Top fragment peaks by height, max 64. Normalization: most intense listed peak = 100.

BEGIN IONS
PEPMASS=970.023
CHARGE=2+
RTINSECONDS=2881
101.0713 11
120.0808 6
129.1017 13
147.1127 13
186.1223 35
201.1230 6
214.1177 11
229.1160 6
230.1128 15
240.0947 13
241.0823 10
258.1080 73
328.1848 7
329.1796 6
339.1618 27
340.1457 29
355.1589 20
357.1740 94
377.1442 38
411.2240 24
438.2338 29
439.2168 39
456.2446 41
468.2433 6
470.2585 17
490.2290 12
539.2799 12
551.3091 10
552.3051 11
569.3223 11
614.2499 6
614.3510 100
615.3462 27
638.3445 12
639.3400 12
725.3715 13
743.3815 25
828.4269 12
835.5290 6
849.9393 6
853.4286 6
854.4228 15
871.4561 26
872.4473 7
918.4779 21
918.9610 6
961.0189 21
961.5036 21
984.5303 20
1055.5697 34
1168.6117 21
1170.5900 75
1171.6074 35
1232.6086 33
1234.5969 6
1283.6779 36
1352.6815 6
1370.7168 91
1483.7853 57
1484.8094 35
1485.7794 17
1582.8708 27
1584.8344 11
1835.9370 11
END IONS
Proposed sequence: QEVVLSIDAIQEPEQIK [0.99]
Theoretical neutral mass: 1938.0310 Da; Share of listed intensity explained: 72%; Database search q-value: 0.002; Protein: Intracellular proteinase inhibitor (ipi, P39804); Neutral mass: 1938.031 Da; Specificity: one end was not made by the enzyme; Stretches of unproven order: Q1-E2, P13-I16
Peak identities:
614.3510: y5
357.1740: b3
1370.7168: y12
1170.5900: y10
258.1080: b2
1483.7853: y13
456.2446: b4
439.2168: b4-NH3
1283.6779: y11
1055.5697: y9
340.1457: b3-NH3
438.2338: b4-H2O
339.1618: b3-H2O
1582.8708: y14
871.4561: y7
743.3815: y6
961.0189: parent-H2O²⁺
961.5036: parent-NH3²⁺
355.1589: internal QEP
984.5303: y8
230.1128: a2
854.4228: y7-NH3
240.0947: b2-H2O
725.3715: y6-H2O
129.1017: y1-H2O
147.1127: y1
638.3445: b6-H2O
639.3400: b6-NH3
552.3051: b5-NH3
101.0713: a1
569.3223: b5
551.3091: b5-H2O
241.0823: b2-NH3
328.1848: internal EVV
229.1160: internal EV
201.1230: internal LS
853.4286: y7-H2O
1352.6815: y12-H2O
329.1796: a3
468.2433: internal IQEP

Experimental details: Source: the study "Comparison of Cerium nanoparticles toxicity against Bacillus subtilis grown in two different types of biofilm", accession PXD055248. Material from Bacillus subtilis was analysed. Sample details: strain: NCIB3610. The proteins were cleaved with trypsin. The experiment used Q Exactive as its mass spectrometer.